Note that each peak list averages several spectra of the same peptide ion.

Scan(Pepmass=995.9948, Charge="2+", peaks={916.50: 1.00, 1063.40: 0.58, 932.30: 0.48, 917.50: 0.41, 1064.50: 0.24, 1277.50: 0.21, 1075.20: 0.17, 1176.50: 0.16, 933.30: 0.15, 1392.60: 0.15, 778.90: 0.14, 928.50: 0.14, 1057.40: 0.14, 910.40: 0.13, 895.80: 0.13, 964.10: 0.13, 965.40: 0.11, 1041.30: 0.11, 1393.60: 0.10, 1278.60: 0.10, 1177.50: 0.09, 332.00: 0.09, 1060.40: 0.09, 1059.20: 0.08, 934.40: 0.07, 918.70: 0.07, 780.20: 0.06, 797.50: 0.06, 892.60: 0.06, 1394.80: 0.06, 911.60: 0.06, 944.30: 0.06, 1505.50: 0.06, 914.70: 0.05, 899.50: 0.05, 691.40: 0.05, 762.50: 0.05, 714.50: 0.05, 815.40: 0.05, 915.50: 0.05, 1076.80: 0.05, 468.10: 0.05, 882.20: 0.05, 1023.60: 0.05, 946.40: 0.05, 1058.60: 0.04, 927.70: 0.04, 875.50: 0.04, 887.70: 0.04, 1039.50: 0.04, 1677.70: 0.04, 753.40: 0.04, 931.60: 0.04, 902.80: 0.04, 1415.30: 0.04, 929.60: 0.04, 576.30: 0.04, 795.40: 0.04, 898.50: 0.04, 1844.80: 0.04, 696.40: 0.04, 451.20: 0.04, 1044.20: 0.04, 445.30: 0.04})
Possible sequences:
1) LSLGDLDTLM[Oxidation]PQDMINAK (0.99)
Elemental formula: C84H143N21O30S2; Theoretical neutral mass: 1989.9751 Da; Intensity explained: 66%; Bond coverage: 13 of 17
Explained peaks: y8 = 916.50, y9 = 1063.40, y8 13C = 917.50, y9 13C = 1064.50, y11 = 1277.50, b10 = 1075.20, y10 = 1176.50, y12 = 1392.60, b9 = 928.50, b10-H2O = 1057.40, b9-H2O = 910.40, y16 2+ = 895.80, y12 13C = 1393.60, y11 13C = 1278.60, y10 13C = 1177.50, y3 = 332.00, b8-H2O = 797.50, b9-H2O 13C = 911.60, y13 = 1505.50, y8-NH3 = 899.50, y6 = 691.40, b7 = 714.50, b8 = 815.40, b5-H2O = 468.10, b10-H2O 13C = 1058.60, y15 = 1677.70, y13 2+ = 753.40, b9 13C = 929.60, y5 = 576.30, y8-H2O = 898.50, b17 = 1844.80, b7-H2O = 696.40, y4 = 445.30

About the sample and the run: Taxonomy: Escherichia coli. Peptides were fragmented with CID. Expect fragment mass errors of up to 0.5 m/z.